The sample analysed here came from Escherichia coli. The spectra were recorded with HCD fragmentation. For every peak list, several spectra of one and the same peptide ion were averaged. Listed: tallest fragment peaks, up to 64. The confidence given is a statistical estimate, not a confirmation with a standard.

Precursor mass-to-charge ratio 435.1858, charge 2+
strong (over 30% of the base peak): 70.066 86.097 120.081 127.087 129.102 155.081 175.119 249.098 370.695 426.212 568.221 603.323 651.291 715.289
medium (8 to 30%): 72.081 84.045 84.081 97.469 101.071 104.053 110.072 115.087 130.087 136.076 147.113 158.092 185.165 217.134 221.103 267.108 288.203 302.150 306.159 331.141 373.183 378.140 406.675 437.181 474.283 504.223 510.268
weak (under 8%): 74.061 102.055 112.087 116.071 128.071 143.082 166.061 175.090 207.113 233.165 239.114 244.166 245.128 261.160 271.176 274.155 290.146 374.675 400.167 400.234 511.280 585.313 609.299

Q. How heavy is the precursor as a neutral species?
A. 868.357 Da; that is (m/z − 1.00728) times 2.

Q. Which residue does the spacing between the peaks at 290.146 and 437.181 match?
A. Taking the difference yields 147.035, in agreement with methionine (M) with oxidation, residue mass 147.035.

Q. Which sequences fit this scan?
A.
- GPFMM[Oxidation]DR - 98%

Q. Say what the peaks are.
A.
* 70.07 = Imm-P
* 104.05 = Imm-M
* 112.09 = Imm-R-NH3
* 120.08 = Imm-F
* 127.09 = a2
* 155.08 = b2
* 158.09 = y1-NH3
* 175.12 = y1
* 217.13 = internal PF-CO
* 245.13 = internal PF
* 274.16 = a3
* 290.15 = y2
* 302.15 = b3
* 373.18 = y3-CH4SO
* 374.68 = y6-CH4SO 2+
* 406.68 = y6 2+
* 437.18 = y3
* 504.22 = y4-CH4SO
* 568.22 = y4
* 651.29 = y5-CH4SO
* 715.29 = y5